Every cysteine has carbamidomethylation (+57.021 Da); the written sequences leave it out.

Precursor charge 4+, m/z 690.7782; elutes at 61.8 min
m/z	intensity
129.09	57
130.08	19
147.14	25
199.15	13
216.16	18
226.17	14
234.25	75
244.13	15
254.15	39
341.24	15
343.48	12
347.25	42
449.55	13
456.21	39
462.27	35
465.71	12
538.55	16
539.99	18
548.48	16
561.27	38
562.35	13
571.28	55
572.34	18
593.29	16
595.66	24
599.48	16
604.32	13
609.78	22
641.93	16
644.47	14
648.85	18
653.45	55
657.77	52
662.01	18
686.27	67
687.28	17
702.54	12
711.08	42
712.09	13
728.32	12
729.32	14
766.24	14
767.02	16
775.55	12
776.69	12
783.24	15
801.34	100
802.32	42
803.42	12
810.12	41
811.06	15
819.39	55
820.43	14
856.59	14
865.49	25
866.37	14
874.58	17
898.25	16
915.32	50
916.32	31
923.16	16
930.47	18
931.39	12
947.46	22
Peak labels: 147.14 [y1] | 234.25 [y2] | 347.25 [y3] | 462.27 [y4] | 561.27 [y5] | 819.39 [y7] | 947.46 [y8] | 653.45 [y11++] | 711.08 [y12++] | 775.55 [y13++] | 254.15 [b2] | 341.24 [b3] | 456.21 [b4] | 571.28 [b5] | 686.27 [b6] | 801.34 [b7] | 915.32 [b8] | 728.32 [b12++] | 216.16 [y2-H2O] | 930.47 [y8-NH3] | 874.58 [y15-H3PO4++] | 783.24 [b7-H2O] | 226.17 [a2] | 129.09 [a1 or y1-H2O] | 898.25 [b15-H2O++ or b8-NH3] | 562.35 [y5 isotope] | 572.34 [b5 isotope] | 687.28 [b6 isotope] | 802.32 [b7 isotope] | 820.43 [y7 isotope] | 916.32 [b8 isotope] | 931.39 [y8-NH3 isotope]
Shortlist: {"RPSDDDDNES[+79.9663]EDDDKQEEVDISK": 0.99}
Modified residues: phosphorylation on S10 | Formula: C104H163N30O56P | Error: +9.8 ppm | Intensity explained: 66% | Cleavages seen: 17 of 22 | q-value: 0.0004 | From protein: Periodic tryptophan protein 2 (PWP2, P25635) | Taxon: Saccharomyces cerevisiae | Stretches of unproven order: R1-P2, E9-S10, D13-K15

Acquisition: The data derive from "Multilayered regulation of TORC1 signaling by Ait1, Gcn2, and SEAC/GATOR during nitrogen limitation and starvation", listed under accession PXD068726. The sample was obtained from Saccharomyces cerevisiae. Protease: trypsin. The instrument used was Orbitrap Fusion Lumos. Fragment tolerance: 0.5 m/z.